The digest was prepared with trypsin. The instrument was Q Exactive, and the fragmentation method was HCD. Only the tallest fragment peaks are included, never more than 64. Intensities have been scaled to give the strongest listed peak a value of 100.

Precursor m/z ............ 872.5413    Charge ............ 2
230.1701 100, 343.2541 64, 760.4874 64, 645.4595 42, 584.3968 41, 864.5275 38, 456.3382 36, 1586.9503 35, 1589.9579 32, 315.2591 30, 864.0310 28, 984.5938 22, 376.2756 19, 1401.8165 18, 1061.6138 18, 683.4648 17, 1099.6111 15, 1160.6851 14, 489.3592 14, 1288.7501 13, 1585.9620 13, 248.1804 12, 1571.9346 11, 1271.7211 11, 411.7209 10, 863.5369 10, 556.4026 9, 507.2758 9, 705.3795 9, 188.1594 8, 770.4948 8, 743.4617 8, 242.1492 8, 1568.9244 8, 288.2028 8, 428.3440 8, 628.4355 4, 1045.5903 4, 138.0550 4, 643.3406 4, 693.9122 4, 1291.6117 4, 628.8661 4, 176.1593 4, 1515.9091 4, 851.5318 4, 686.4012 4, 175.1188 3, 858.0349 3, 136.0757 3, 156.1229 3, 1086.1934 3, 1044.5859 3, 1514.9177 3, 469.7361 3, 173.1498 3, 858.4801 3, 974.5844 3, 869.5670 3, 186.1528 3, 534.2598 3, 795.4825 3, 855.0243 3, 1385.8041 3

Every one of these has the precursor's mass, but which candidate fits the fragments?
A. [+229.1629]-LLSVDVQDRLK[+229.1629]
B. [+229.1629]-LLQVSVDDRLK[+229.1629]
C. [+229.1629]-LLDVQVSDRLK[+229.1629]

Answer: B ([+229.1629]-LLQVSVDDRLK[+229.1629]).

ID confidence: secure
Fragment annotation: tag ion 230.1701, internal LQ 242.1492, a1 315.2591, b1 343.2541, y1 376.2756, a2 428.3440, b2 456.3382, y2 489.3592, a3 556.4026, b3 584.3968, y3-17 628.4355, y3 645.4595, b4 683.4648, y4-17 743.4617, y4 760.4874, b5 770.4948, y5-17 858.4801, prec-18^2+ 863.5369, prec-17^2+ 864.0310, prec-17^2+ isotope 864.5275, b6 869.5670, y6 974.5844, b7 984.5938, y7-17 1044.5859, y7 1061.6138, b8 1099.6111, y8 1160.6851, y9-17 1271.7211, y9 1288.7501, y10 1401.8165